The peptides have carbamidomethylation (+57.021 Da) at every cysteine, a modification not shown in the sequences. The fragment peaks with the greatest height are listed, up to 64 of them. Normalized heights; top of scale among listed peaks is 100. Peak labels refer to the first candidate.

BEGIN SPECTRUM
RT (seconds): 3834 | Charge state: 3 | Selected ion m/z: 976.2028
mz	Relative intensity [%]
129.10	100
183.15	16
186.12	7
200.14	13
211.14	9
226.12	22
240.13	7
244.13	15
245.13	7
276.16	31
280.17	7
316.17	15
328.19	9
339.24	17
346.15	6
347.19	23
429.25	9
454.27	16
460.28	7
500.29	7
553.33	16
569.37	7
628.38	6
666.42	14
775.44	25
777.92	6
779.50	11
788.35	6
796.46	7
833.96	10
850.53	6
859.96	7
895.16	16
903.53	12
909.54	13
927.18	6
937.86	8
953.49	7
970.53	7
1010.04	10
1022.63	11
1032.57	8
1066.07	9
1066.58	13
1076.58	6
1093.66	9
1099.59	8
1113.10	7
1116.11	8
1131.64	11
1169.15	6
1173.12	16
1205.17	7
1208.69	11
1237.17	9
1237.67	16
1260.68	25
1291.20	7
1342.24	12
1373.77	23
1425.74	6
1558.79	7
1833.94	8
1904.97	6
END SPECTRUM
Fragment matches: y2 at 276.16 | y3 at 347.19 | y4 at 460.28 | y7 at 775.44 | y8 at 903.53 | y9 at 1032.57 | y10 at 1131.64 | y11 at 1260.68 | y12 at 1373.77 | y15^2 at 859.96 | y16 at 1833.94 | y17 at 1904.97 | y19^2 at 1066.07 | y21^2 at 1173.12 | y22^2 at 1237.17 | y24^2 at 1342.24 | y24^3 at 895.16 | y25^3 at 937.86 | b2 at 244.13 | b4 at 454.27 | b7 at 796.46 | b8 at 909.54 | b9 at 1022.63 | b10 at 1093.66 | b11 at 1208.69 | b13 at 1425.74 | b15^2 at 833.96 | b19^2 at 1076.58 | b2-H2O at 226.12 | b20-H2O^2 at 1116.11 | parent-NH3^3 at 970.53 | int. PL-CO at 183.15 | int. GK at 186.12 | int. AK at 200.14 | int. PL at 211.14 | int. PF at 245.13 | int. PFA at 316.17 | int. DVI at 328.19 | int. KPL at 339.24 | int. CGK at 346.15 | int. PFAI at 429.25 | int. PFAIA at 500.29 | int. PLKDV at 553.33 | int. PFAIAK at 628.38 | int. PLKDVI at 666.42 | y19^2+i at 1066.58 | y22^2+i at 1237.67
Peptide: DKPLKDVIIADCGKIEVEKPFAIAKE 98%
PTMs: only the fixed ones
Chemical formula: C132H220N32O40S
Precursor mass error: -0.7 ppm
Protein match: Peptidyl-prolyl cis-trans isomerase B (PPIB, P23284)

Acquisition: Biological source: Homo sapiens. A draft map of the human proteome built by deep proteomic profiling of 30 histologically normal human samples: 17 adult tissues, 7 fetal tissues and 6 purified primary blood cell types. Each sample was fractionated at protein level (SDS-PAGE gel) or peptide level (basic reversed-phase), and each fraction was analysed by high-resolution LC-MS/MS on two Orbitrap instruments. The data were collected using HCD fragmentation.